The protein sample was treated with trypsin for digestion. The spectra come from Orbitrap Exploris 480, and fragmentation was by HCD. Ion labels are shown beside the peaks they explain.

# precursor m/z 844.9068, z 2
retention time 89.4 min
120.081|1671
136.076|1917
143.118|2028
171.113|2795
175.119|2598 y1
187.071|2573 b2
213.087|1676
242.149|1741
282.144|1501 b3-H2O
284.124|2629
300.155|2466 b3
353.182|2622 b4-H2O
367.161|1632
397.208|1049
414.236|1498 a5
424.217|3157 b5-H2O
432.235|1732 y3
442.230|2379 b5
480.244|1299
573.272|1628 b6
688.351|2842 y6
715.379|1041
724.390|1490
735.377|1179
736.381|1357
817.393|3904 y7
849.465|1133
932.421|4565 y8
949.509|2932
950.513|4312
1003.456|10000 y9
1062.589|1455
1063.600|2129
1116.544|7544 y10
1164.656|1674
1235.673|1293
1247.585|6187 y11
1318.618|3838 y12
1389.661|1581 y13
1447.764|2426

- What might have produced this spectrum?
  EGLAAMLADEGAQWAR
Confidence: 99%
Runners-up: none
Likely co-fragmented peptide: GIAPDATITLDFALNR, 2+, precursor 844.45. Ions: 171.113 -> b2, 242.149 -> b3, 735.377 -> y6, 949.509 -> y8, 1062.589 -> y9